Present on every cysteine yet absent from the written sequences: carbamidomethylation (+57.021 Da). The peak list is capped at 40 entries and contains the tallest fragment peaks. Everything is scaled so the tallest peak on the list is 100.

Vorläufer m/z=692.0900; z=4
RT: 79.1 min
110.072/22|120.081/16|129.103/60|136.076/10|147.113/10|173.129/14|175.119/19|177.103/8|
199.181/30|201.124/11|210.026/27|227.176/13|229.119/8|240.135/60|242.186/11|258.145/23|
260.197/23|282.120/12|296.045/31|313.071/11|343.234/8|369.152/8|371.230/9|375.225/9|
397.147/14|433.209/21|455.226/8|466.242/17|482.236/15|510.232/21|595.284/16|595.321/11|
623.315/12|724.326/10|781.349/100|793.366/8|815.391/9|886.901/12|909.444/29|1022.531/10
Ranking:
#1 GSIILDSGHLSTASSSDDLKGEEGSFR [0.90]
Elemental formula: C115H185N33O46 | Monoisotopic mass: 2764.3151 Da | Protein's organism: Mus musculus | Neutral mass: 2764.331 Da | Residues whose order the peaks leave open: G1-I3, L5-L10, S11-D18, G24-S25
Identified fragments:
781.349  y7+
240.135  b3-H2O+
199.181  int II-CO
909.444  y8+
258.145  b3+
110.072  Imm-H
175.119  y1+
466.242  y4+
595.284  y5+
120.081  Imm-F
397.147  int DSGH
173.129  int SI-CO
227.176  int II
886.901  y17++
282.120  int SGH
201.124  int SI
242.186  int LK
1022.531  y9+
724.326  y6+
371.230  b4+
815.391  b25+++
343.234  a4+
229.119  int LD
455.226  y8++

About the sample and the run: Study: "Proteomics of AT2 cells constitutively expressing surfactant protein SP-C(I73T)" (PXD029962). Sample species: Mus musculus. Proteomic comparison of isolated lung alveolar type 2 cells from postnatal day 21 mice. Mice carry the surfactant protein C I73T knock-in mutation, with or without AT2-specific Emc3 deletion, and are compared with controls. The aim is to see how Emc3 loss changes the proteome altered by the mutation. The sample: strain: C57BL/6J; material: isolated lung alveolar type 2 cells; genotype: Sftpc I73T knock-in with Emc3 deletion in AT2 cells (I73T/CreERT;Emc3 flox/flox). The digestion used trypsin. Fragmentation was carried out by HCD, with Q Exactive HF as the instrument.